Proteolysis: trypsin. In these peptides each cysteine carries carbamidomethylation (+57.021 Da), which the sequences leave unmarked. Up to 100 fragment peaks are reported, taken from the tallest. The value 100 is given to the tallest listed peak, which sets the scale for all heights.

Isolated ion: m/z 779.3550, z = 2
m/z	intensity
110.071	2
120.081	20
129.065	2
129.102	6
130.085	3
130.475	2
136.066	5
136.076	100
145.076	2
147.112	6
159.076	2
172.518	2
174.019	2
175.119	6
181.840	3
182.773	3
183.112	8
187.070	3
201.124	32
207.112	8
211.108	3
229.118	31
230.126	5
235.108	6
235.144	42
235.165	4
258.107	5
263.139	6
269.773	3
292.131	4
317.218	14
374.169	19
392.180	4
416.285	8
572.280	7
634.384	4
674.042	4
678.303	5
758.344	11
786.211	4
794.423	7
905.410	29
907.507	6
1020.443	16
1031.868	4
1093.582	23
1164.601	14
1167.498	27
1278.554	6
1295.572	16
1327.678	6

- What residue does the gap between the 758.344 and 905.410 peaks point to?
  Observed difference: 147.066. Matching residue: phenylalanine (F). Residue mass: 147.068.

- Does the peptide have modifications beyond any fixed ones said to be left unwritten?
  No, there is none to report.

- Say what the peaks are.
  y1: 175.119
y4: 572.280
y6: 758.344
y7: 905.410
y8: 1020.443
y9: 1167.498
y10: 1295.572
b2: 263.139
y10-17: 1278.554
b3-17: 374.169
a2: 235.144
int. GE-28: 159.076
int. GE: 187.070
int. SF-28: 207.112
int. SF: 235.108
imm. F: 120.081
imm. Y: 136.076

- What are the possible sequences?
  {"YVQFDFGESFYR": "secure, 99%"}
Probably mixed in: EVYAGEICAFVGLK [z=2] - y1 147.112, b2 229.118, y3 317.218, b3 392.180, y4 416.285, y7 794.423, y8 907.507, y11 1164.601